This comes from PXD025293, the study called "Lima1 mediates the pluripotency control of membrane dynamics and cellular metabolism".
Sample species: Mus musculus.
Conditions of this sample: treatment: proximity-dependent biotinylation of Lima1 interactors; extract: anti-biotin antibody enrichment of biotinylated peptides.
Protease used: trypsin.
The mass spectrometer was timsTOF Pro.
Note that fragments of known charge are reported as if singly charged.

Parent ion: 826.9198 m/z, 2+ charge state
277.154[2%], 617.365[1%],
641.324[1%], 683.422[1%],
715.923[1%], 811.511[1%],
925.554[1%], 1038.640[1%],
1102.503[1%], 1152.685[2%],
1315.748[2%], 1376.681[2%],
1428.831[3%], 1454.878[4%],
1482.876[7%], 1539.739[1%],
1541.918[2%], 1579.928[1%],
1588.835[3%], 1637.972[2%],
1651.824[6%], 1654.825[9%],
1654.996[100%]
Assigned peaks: 641.324 y5 | 1376.681 y11 | 1539.739 y12 | 277.154 b2
Ranked matches:
1. IYIVM[Oxidation]NYVEHDLK (prob. 0.90)
PTMs: oxidation on M5
Calculated mass: 1651.8280 Da
Error: -1.8 ppm
Bonds covered: 3 of 12
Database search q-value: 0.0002
Protein's organism: Mus musculus